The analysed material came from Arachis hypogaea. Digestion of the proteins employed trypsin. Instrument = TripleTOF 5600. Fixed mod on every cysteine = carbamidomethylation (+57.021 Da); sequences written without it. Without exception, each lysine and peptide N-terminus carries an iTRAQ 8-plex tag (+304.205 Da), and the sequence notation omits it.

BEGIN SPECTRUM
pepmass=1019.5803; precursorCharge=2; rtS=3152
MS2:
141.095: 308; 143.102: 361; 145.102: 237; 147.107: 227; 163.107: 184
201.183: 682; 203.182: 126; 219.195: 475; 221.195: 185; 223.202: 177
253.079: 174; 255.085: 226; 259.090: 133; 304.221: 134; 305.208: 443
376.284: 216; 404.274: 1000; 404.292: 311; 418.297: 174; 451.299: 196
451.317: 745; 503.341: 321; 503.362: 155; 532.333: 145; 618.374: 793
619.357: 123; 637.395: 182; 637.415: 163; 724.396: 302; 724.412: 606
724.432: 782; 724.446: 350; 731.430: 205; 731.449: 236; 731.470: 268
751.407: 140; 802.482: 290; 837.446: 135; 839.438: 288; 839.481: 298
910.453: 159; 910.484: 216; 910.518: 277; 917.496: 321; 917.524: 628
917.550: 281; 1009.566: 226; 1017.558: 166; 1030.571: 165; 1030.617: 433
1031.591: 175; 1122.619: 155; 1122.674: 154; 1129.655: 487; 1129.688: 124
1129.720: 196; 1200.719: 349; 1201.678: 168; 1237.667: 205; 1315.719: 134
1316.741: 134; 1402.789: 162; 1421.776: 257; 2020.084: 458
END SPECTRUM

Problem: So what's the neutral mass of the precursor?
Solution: Evaluating 2 × (m/z − 1.00728) gives 2037.146 Da.

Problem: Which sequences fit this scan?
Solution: VVDLADIVANSWK
Reliability: 0.99
Competing matches: n/a

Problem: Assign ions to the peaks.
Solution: 376.28 is a1, 404.27 is b1, 451.32 is y1, 503.34 is b2, 618.37 is b3, 637.40 is y2, 724.43 is y3, 731.47 is b4, 802.48 is b5, 917.52 is b6, 1030.62 is b7, 1129.69 is b8, 1200.72 is b9, 1402.79 is y10-H2O